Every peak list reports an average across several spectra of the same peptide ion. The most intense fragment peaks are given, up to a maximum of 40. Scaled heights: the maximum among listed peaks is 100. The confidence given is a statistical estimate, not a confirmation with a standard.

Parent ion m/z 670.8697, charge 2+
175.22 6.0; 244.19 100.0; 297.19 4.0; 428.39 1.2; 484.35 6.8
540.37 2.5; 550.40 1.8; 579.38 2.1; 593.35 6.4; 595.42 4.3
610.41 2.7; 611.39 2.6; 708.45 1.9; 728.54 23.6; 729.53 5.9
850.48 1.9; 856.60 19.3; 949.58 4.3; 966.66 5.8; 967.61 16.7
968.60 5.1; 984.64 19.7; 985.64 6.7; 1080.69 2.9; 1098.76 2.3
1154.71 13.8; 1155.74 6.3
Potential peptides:
* WGIQQGQSVLPK [0.90]
PTMs: none | Elemental formula: C61H97N17O17 | Matched intensity: 79% | Bonds covered: 4 of 11 | Order not shown by the fragments: G2-I3, G6-K12
Peak labels:
175.22 6.0 ?; 244.19 100.0 b2 or y2; 297.19 4.0 ?; 428.39 1.2 ?; 484.35 6.8 ?
540.37 2.5 y10-H2O²⁺; 550.40 1.8 ?; 579.38 2.1 ?; 593.35 6.4 ?; 595.42 4.3 b5-H2O
610.41 2.7 ?; 611.39 2.6 ?; 708.45 1.9 ?; 728.54 23.6 y7; 729.53 5.9 y7+i
850.48 1.9 ?; 856.60 19.3 y8; 949.58 4.3 ?; 966.66 5.8 ?; 967.61 16.7 y9-NH3 or b9-NH3
968.60 5.1 ?; 984.64 19.7 y9; 985.64 6.7 y9+i; 1080.69 2.9 ?; 1098.76 2.3 ?
1154.71 13.8 y11; 1155.74 6.3 y11+i

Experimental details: The sample originates from Zea mays. For these spectra the fragmentation method was HCD. Fragment m/z values are accurate only to about 0.5.